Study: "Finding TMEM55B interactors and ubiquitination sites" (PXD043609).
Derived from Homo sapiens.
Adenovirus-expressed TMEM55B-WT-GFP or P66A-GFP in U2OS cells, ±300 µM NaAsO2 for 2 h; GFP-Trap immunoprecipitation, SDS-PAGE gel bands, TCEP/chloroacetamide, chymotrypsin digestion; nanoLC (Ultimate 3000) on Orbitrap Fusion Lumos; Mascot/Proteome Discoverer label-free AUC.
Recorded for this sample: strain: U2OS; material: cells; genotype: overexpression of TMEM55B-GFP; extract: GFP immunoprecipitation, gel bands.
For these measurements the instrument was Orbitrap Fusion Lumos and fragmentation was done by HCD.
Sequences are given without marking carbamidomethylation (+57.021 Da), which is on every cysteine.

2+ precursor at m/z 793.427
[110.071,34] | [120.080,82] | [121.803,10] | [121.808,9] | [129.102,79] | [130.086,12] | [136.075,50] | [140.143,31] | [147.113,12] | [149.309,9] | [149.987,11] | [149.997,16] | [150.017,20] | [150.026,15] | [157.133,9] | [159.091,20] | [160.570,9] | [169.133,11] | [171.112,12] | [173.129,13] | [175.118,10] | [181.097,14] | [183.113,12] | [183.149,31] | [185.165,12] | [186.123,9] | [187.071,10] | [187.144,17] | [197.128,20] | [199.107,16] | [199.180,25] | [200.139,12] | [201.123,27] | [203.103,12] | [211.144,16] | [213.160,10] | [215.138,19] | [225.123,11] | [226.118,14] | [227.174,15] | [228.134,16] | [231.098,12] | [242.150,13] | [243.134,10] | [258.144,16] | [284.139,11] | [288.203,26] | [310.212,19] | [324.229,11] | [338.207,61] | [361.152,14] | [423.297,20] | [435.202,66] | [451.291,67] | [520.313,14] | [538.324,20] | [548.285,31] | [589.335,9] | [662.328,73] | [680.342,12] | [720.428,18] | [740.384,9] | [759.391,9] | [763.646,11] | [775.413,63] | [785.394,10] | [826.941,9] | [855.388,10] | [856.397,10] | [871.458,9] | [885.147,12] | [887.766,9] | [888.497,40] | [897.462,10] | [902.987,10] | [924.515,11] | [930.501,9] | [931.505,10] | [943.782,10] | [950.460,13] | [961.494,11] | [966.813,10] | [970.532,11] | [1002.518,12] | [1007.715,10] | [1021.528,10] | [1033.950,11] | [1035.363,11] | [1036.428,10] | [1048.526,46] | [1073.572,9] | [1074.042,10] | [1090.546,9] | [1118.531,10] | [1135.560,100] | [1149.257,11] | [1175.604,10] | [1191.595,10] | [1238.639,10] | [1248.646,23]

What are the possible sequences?
[Gln->pyro-Glu]-QLILSCLLNICQK, probability 99%

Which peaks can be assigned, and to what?
| m/z | ion |
|---|---|
| 147.11 | y1 |
| 435.20 | y3 |
| 548.29 | y4 |
| 662.33 | y5 |
| 775.41 | y6 |
| 888.50 | y7 |
| 1048.53 | y8 |
| 1135.56 | y9 |
| 1248.65 | y10 |
| 225.12 | b2 |
| 338.21 | b3 |
| 451.29 | b4 |
| 538.32 | b5 |
| 924.52 | b8 |
| 129.10 | y1-H2O |
| 130.09 | y1-NH3 |
| 258.14 | y2-NH3 |
| 1118.53 | y9-NH3 |
| 520.31 | b5-H2O |
| 680.34 | b6-H2O |
| 197.13 | a2 |
| 310.21 | a3 |
| 423.30 | a4 |
| 361.15 | int(LSC) |